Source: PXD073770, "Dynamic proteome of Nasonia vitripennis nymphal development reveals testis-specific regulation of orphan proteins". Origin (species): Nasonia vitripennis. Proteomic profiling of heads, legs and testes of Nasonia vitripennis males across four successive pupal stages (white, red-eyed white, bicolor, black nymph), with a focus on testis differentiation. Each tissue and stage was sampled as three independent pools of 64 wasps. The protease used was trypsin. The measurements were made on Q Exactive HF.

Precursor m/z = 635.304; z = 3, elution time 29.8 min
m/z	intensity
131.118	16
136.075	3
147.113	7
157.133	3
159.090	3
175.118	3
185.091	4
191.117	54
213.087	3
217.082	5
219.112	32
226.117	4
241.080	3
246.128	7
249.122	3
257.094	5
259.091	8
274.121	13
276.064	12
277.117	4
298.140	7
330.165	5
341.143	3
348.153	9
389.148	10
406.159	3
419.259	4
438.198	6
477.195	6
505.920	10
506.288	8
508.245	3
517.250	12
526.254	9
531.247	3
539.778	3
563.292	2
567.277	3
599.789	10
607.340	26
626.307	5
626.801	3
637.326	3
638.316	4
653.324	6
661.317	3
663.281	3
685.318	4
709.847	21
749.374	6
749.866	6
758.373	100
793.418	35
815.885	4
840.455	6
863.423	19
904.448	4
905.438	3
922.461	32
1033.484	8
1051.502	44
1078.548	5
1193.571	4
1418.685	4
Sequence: LC(cam)DPPQDSKPQASFGEK
ID confidence: good, 90%
Could also be: none in contention
Monoisotopic mass: 1902.8782 Da; Bond coverage: 10 of 16; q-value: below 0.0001; Protein match: Uncharacterized protein (100119722, A0A7M7G8H0); Position in protein: 604-620; Organism: Nasonia vitripennis; Measured neutral mass: 1902.890 Da; Order not shown by the fragments: L1-C2, S8-K9, P10-Q11, S13-E16
Ions assigned: 147.113: y1; 567.277: y5; 638.316: y6; 863.423: y8; 1078.548: y10; 539.778: y10^2+; 1193.571: y11; 661.317: y12^2+; 1418.685: y13; 709.847: y13^2+; 758.373: y14^2+; 505.920: y14^3+; 815.885: y15^2+; 274.121: b2; 389.148: b3; 749.374: y14-H2O^2+; 749.866: y14-NH3^2+; 246.128: a2; 341.143: internal-PQD; 438.198: internal-DPPQ; 653.324: internal-PPQDSK
Further peaks fit a co-eluting peptide: AFEEWTSSGKK (2+), giving 219.112: b2; 348.153: b3; 419.259: y4; 477.195: b4; 506.288: y5; 607.340: y6; 793.418: y7; 922.461: y8; 1051.502: y9